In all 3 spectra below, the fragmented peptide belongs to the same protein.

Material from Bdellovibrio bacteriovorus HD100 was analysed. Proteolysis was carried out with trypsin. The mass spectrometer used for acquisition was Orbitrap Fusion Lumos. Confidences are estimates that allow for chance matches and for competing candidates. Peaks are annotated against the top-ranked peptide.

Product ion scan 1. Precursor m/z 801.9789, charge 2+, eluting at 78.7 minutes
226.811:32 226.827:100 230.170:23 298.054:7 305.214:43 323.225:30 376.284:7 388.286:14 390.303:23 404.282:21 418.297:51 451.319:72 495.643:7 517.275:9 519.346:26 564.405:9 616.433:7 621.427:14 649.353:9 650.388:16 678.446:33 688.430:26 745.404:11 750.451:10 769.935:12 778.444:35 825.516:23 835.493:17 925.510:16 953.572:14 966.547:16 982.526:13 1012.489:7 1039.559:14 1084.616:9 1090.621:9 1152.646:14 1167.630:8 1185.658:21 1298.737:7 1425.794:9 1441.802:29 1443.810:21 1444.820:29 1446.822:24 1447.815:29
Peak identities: 451.32 y1 +K[TMTpro]; 564.41 y2 +L; 621.43 y3 +G; 678.45 y4 +G; 825.52 y5 +F; 953.57 y6 +Q; 1084.62 y7 +M; 1185.66 y8 +T; 418.30 b1 +[TMTpro]-I; 519.35 b2 +T; 650.39 b3 +M; 778.44 b4 +Q; 925.51 b5 +F; 982.53 b6 +G; 1039.56 b7 +G; 1152.65 b8 +L; 390.30 a1; 750.45 a4; 305.21 tag ion
Top hit: [TMTpro]-ITMQFGGLK[TMTpro] [near certain]

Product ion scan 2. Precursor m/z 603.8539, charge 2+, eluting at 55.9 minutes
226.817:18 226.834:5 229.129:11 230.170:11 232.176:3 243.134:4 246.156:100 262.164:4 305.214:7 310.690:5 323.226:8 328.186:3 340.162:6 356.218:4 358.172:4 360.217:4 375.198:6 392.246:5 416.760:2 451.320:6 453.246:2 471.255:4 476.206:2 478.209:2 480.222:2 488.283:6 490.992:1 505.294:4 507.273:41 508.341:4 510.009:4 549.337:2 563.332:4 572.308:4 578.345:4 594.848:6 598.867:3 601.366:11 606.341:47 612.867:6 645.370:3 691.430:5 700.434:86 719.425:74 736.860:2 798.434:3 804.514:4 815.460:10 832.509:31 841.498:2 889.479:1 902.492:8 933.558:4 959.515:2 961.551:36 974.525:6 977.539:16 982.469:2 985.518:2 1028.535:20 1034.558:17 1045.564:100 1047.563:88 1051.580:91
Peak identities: 246.16 y2 +AR; 375.20 y3 +E; 488.28 y4 +L; 601.37 y5 +L; 700.43 y6 +V; 815.46 y7 +D; 392.25 b1 +[TMTpro]-S; 507.27 b2 +D; 606.34 b3 +V; 719.43 b4 +L; 832.51 b5 +L; 961.55 b6 +E; 229.13 y2-NH3; 358.17 y3-NH3; 471.26 y4-NH3; 798.43 y7-NH3; 578.35 a3; 691.43 a4; 804.51 a5; 933.56 a6; 594.85 prec-H2O++; 243.13 internal LE; 328.19 internal DVL; 356.22 internal LLE; 305.21 tag ion
Top hit: [TMTpro]-SDVLLEAR [near certain]

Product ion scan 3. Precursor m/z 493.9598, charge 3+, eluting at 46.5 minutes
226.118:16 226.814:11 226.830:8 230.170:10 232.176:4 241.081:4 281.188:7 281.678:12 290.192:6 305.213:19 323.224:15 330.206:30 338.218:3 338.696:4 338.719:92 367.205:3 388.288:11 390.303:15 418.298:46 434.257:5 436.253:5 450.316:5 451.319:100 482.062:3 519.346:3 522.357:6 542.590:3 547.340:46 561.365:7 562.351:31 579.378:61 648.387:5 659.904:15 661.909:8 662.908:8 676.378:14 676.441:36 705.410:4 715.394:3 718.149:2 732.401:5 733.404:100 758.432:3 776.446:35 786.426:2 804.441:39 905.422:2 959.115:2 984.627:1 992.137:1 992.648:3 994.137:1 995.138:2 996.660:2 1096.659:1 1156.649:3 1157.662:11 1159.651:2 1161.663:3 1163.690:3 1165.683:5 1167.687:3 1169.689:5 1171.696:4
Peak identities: 451.32 y1 +K[TMTpro]; 579.38 y2 +Q; 290.19 y2++; 338.72 y3++ +P; 418.30 b1 +[TMTpro]-I; 547.34 b2 +E; 676.38 b3 +E; 733.40 b4 +G; 804.44 b5 +A; 561.37 y2-H2O; 562.35 y2-NH3; 281.68 y2-NH3++; 330.21 y3-NH3++; 715.39 b4-H2O; 786.43 b5-H2O; 390.30 a1; 519.35 a2; 648.39 a3; 705.41 a4; 776.45 a5; 226.12 internal PQ; 305.21 tag ion
Top hit: [TMTpro]-IEEGAPQK[TMTpro] [near certain]

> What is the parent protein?
Branched-chain amino acid transport system (livG, Q6MHZ6).

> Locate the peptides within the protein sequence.
SDVLLEAR (14-21), ITMQFGGLK (23-31), IEEGAPQK (245-252).

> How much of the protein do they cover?
Coverage by residue: 25 of 270 (9%).